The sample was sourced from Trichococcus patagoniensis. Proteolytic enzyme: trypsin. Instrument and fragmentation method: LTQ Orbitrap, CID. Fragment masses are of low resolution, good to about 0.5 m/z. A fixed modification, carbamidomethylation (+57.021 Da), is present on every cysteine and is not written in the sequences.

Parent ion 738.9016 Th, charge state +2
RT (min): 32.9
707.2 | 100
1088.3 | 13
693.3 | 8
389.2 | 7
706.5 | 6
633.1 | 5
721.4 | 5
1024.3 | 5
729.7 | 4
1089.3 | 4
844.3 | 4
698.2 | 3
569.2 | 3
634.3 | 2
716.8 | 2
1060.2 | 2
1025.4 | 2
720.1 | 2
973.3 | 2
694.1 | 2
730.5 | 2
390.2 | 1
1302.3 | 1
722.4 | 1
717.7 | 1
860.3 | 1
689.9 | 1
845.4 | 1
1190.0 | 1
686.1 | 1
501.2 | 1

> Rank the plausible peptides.
M(ox)LRTDNILDTIR
Probability correct: 99%
Alternatives: n/a

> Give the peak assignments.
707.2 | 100 none
1088.3 | 13 b(9)
693.3 | 8 none
389.2 | 7 none
706.5 | 6 none
633.1 | 5 b(5)
721.4 | 5 none
1024.3 | 5 none
729.7 | 4 precursor-H2O++
1089.3 | 4 b(9) iso1
844.3 | 4 y(7)
698.2 | 3 none
569.2 | 3 none
634.3 | 2 b(5) iso1
716.8 | 2 none
1060.2 | 2 none
1025.4 | 2 none
720.1 | 2 none
973.3 | 2 b(8)
694.1 | 2 none
730.5 | 2 none
390.2 | 1 none
1302.3 | 1 none
722.4 | 1 none
717.7 | 1 none
860.3 | 1 b(7)
689.9 | 1 none
845.4 | 1 y(7) iso1
1190.0 | 1 none
686.1 | 1 none
501.2 | 1 none

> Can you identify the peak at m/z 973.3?
That peak, m/z 973.3, is b(8): the first 8 residues (MLRTDNIL), charge 1+.